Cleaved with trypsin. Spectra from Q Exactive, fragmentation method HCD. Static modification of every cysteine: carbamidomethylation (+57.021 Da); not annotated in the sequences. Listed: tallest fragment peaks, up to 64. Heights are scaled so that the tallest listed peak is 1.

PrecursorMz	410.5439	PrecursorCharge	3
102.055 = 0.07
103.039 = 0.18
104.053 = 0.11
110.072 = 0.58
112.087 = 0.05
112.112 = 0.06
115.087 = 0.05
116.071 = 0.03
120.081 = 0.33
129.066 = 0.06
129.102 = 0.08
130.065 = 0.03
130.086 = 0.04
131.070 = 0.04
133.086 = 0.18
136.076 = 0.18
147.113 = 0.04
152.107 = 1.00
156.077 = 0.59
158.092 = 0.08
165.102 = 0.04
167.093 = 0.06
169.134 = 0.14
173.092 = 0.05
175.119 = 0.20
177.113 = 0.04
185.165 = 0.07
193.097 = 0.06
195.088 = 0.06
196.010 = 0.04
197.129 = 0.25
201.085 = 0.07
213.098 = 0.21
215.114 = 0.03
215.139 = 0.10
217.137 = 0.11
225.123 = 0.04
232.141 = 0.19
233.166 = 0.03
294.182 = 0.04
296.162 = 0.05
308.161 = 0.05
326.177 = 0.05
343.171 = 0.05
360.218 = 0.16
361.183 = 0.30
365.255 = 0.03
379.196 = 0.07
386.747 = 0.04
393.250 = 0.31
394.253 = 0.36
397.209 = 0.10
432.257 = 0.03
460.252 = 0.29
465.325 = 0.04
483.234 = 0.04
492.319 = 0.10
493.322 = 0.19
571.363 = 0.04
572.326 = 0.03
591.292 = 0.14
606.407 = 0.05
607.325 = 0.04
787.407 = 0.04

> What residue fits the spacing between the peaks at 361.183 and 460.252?
Gap 99.069: valine (V), residue mass 99.068.

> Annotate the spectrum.
m/z 175.119: y1
m/z 232.141: y2
m/z 361.183: y3
m/z 460.252: y4
m/z 591.292: y5
m/z 787.407: y6
m/z 158.092: y1-NH3
m/z 215.114: y2-NH3
m/z 343.171: y3-H2O
m/z 225.123: b2-H2O
m/z 296.162: b3-H2O
m/z 102.055: a1
m/z 215.139: a2
m/z 379.196: int. AEK[Crotonyl]-H2O
m/z 397.209: int. AEK[Crotonyl]
m/z 104.053: M immonium
m/z 112.087: R-NH3 immonium

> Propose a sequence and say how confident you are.
  EIAEK[Crotonyl]MVEGR	firm